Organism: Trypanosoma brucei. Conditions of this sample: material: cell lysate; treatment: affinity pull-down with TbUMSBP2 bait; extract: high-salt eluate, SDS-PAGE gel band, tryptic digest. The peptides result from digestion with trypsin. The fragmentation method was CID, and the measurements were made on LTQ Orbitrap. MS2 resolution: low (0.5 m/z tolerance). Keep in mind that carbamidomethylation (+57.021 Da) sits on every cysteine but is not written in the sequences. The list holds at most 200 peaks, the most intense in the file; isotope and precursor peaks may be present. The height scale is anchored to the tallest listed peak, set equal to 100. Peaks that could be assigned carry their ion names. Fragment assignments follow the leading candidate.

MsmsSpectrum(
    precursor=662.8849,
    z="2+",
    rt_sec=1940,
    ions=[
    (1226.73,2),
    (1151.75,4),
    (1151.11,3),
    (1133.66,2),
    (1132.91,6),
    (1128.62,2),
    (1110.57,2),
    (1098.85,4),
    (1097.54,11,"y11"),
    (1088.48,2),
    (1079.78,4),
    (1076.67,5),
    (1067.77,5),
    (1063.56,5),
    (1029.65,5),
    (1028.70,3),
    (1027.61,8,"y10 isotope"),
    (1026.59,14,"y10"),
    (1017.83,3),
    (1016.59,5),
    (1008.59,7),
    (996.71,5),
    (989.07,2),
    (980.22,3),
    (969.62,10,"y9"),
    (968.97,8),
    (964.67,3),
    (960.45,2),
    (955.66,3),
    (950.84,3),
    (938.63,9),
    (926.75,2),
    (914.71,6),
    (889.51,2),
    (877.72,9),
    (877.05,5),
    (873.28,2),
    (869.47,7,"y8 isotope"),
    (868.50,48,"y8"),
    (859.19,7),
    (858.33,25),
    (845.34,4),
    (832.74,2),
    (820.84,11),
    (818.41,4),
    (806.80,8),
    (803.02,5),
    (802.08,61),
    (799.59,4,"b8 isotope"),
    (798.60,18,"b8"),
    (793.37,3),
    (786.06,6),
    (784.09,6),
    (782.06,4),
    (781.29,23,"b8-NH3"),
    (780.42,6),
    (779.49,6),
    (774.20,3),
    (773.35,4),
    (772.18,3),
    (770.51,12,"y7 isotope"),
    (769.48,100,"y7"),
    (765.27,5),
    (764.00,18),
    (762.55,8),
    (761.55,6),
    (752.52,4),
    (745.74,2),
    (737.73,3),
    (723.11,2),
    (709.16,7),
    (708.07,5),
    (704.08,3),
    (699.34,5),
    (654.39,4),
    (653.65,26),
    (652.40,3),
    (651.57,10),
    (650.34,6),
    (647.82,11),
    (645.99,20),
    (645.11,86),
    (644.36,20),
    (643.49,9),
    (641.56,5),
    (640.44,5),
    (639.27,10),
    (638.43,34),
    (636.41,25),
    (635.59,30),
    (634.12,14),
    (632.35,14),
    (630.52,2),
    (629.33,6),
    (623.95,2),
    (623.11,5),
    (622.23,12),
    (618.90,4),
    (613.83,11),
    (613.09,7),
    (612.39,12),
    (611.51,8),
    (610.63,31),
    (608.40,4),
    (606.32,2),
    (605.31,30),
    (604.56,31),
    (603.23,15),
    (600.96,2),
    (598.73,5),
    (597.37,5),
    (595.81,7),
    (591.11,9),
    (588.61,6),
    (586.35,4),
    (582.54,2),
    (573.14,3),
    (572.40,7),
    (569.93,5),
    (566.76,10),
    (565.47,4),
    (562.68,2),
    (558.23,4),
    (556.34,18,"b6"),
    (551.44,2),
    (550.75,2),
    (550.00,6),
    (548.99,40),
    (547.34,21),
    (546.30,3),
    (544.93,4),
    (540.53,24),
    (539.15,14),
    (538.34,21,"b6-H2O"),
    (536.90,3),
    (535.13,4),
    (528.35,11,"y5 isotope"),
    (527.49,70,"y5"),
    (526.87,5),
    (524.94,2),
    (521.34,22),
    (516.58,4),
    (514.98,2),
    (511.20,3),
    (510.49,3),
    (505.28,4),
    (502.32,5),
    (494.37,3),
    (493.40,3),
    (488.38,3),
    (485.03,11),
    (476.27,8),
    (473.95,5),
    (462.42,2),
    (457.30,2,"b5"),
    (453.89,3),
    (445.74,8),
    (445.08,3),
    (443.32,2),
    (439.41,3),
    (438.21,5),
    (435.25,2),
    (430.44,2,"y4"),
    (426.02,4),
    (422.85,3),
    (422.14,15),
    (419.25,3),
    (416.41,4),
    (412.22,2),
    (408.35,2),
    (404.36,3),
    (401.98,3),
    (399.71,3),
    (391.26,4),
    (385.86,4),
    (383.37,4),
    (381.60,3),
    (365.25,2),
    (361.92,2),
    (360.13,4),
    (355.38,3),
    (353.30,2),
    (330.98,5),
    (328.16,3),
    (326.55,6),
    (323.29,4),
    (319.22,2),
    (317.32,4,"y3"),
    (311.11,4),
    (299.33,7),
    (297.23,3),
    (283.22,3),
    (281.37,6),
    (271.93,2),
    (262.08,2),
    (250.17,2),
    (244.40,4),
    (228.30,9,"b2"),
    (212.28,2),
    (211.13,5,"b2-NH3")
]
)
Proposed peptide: LNAGTVLEPLAAR 0.99
Elemental formula: C58H101N17O18
Mass error: +3.2 ppm
Explained intensity: 23%
From protein: Heat shock protein 100 (HSP100, P31543)
Organism: Trypanosoma brucei
Precursor neutral mass: 1323.755 Da